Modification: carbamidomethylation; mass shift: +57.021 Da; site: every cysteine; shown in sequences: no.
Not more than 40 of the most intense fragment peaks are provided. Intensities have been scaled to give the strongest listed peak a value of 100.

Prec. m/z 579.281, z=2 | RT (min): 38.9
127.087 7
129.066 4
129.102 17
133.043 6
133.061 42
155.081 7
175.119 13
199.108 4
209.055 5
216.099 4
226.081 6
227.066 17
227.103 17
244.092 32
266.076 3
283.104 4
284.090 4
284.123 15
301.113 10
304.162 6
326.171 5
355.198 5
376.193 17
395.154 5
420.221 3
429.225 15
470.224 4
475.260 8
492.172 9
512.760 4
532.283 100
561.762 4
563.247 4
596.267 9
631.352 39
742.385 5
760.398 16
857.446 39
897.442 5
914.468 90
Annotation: internal GP-CO 127.087, internal GP 155.081, y_1+ 175.119, internal PE-CO 199.108, a_2+ 216.099, b_2-H2O+ 226.081, b_2-NH3+ 227.066, internal PE 227.103, b_2+ 244.092, b_3-H2O+ 283.104, b_3-NH3+ 284.090, internal GPE 284.123, b_3+ 301.113, internal PEV 326.171, y_3+ 376.193, y_8-H2O++ 420.221, y_8++ 429.225, y_4+ 475.260, y_10-H2O++ 512.760, y_5+ 532.283, y_6+ 631.352, y_7-H2O+ 742.385, y_7+ 760.398, y_8+ 857.446, y_9-NH3+ 897.442, y_9+ 914.468
Interpretation: DQGPEVGVSNR
Conf.: 99%
Modified residues: none; Monoisotopic mass: 1156.5473 Da; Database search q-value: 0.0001; Protein match: Sulfate anion transporter 1 (Slc26a1, P58735); Position in protein: 579-589; Taxon: Mus musculus; Observed mass: 1156.547 Da; Order taken from the database: D1-Q2, S9-N10

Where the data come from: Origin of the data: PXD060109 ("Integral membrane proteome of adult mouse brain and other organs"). The biological source of the sample is Mus musculus. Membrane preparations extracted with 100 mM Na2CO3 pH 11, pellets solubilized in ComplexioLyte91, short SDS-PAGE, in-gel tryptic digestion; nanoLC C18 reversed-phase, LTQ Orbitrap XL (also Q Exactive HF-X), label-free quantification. Recorded for this sample: genotype: wild type; material: kidney; extract: integral membrane fraction (carbonate-extracted); time: adult. Proteins were cut into peptides with trypsin.